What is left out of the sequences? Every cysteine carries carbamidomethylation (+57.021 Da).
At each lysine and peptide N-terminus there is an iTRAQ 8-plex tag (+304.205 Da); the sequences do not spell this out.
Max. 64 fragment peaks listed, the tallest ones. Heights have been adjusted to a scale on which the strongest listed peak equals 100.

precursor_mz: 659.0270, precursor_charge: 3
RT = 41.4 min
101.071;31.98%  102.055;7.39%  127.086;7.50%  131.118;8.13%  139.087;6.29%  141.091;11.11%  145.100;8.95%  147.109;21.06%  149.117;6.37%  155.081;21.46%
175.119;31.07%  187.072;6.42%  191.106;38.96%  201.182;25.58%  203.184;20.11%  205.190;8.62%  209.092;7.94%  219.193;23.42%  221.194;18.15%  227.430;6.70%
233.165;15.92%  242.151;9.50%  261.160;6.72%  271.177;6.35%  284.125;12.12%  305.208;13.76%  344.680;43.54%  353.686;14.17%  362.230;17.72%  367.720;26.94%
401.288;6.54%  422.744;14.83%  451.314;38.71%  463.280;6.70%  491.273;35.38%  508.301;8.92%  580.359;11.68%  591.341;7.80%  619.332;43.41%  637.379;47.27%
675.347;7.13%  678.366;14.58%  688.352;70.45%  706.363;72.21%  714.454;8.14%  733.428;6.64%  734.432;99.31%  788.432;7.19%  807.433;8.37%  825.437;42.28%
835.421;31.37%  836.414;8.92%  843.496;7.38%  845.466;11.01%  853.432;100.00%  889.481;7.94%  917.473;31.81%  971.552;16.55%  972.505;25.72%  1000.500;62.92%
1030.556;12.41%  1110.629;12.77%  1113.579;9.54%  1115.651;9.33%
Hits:
1) GEQSFFLQPGEK [almost certain]
Calculated mass: 1974.0672 Da
Precursor error: -4.1 ppm
Backbone bonds with an ion: 11 of 11
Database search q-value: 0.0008
Protein: Major vault protein (MVP, A0A452DVK6)
Location: 304-315
Order taken from the database: none
Interpreted peaks: 101.071 is Imm-Q, 102.055 is Imm-E, 127.086 is int(PG-CO), 155.081 is int(PG), 187.072 is int(GE), 233.165 is int(FL-CO), 242.151 is int(LQ), 261.160 is int(FL), 284.125 is int(PGE), 362.230 is b1, 367.720 is y4++, 422.744 is y5-H2O++, 451.314 is y1, 463.280 is a2, 491.273 is b2, 580.359 is y2, 591.341 is a3, 619.332 is b3, 637.379 is y3, 678.366 is a4, 688.352 is b4-H2O, 706.363 is b4, 734.432 is y4, 825.437 is a5, 835.421 is b5-H2O, 845.466 is y5-NH3, 853.432 is b5, 972.505 is a6, 1000.500 is b6, 1113.579 is b7

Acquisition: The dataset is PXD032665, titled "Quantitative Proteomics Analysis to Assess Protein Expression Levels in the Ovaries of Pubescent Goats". The sample analysed here came from Capra hircus. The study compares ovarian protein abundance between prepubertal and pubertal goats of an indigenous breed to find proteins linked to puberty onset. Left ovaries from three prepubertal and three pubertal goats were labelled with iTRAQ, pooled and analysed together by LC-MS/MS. Sample conditions: strain: Anhui white goat; material: ovary; itraq mix: prepubertal and pubertal ovaries. Protein cleavage by trypsin. The mass spectrometer used for acquisition was Q Exactive HF.